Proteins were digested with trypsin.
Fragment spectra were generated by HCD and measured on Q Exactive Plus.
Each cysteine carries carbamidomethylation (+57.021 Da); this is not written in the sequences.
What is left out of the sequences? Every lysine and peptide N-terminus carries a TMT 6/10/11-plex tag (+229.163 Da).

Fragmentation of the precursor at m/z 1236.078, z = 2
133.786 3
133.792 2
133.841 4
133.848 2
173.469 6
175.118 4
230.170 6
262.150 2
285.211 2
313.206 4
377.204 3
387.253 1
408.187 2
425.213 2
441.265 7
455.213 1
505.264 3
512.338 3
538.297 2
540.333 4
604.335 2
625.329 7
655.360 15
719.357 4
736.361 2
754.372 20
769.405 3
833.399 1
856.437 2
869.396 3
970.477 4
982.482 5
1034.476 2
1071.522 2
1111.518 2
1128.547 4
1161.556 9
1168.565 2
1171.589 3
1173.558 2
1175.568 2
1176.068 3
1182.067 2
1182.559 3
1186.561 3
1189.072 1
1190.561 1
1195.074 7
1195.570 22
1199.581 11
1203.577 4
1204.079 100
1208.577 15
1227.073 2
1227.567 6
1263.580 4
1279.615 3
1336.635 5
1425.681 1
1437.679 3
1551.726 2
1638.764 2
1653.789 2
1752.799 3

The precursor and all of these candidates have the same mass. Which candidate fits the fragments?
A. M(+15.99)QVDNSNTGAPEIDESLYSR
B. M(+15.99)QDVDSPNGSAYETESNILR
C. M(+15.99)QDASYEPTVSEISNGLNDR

Which one? A, M(+15.99)QVDNSNTGAPEIDESLYSR. Per candidate, the matched b and y ions number 23 for A, 5 for B and 4 for C.

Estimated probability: 99%
Assignments:
y(1)	175.118
cleaved tag	230.170
y(2)	262.150
b(1)	377.204
y(3)-NH3	408.187
y(3)	425.213
b(2)-CH4SO	441.265
int. PEID	455.213
b(2)	505.264
y(4)	538.297
b(3)-CH4SO	540.333
b(3)	604.335
y(5)	625.329
b(4)-CH4SO	655.360
b(4)	719.357
y(6)-H2O	736.361
y(6)	754.372
b(5)-CH4SO	769.405
b(5)	833.399
b(6)-CH4SO	856.437
y(7)	869.396
b(7)-CH4SO	970.477
y(8)	982.482
b(7)	1034.476
b(8)-CH4SO	1071.522
y(9)	1111.518
b(9)-CH4SO	1128.547
y(10)-H2O	1190.561
b(10)-CH4SO	1199.581
prec-CH4SO++	1204.079
y(10)	1208.577
prec-H2O++	1227.073
prec-NH3++	1227.567
b(10)	1263.580
y(11)	1279.615
y(12)	1336.635
b(12)-CH4SO	1425.681
y(13)	1437.679
y(14)	1551.726
y(15)	1638.764
b(14)-CH4SO	1653.789
y(16)	1752.799